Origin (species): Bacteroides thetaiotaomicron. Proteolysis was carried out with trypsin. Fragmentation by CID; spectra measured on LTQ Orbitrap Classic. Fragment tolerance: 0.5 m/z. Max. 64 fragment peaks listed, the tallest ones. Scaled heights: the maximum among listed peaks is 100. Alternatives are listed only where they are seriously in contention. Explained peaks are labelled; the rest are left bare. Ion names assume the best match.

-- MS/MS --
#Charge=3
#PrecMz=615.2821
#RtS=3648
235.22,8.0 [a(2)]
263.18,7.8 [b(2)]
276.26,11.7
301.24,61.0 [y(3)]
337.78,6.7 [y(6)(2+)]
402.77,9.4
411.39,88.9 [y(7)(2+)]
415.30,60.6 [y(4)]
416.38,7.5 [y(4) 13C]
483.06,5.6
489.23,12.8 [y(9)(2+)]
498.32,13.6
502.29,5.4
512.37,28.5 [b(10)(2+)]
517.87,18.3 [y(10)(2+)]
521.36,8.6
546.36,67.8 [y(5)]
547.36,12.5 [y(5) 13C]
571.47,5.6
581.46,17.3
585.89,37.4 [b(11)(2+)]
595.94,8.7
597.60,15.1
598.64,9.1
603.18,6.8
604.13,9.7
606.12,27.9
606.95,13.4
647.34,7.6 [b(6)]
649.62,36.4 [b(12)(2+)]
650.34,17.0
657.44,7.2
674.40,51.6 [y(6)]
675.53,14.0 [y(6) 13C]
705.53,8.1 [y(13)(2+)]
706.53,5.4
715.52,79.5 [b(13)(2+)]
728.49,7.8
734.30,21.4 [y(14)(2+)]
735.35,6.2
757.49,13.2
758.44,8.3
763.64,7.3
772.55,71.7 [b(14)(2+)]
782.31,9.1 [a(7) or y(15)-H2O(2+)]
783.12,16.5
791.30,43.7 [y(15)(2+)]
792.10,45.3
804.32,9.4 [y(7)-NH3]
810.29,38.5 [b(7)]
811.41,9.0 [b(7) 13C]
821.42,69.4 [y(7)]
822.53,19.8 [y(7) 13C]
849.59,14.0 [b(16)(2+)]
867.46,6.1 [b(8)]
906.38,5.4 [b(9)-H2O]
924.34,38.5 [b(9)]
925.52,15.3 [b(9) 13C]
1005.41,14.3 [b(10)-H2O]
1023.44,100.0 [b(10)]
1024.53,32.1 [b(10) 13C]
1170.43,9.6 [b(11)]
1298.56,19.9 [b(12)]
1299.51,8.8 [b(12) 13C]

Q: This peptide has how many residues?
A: 17 residues in total.

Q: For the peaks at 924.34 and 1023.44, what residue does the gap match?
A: For a gap of 99.10, the match is valine (V), with residue mass 99.07.

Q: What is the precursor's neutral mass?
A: 1842.824 Da, calculated as (m/z − 1.00728) × 3.

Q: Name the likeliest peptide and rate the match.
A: YVDGPDYGGVFQMNPGK 0.99

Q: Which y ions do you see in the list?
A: y3, y4, y5, y6, y7, y9, y10, y13, y14 and y15.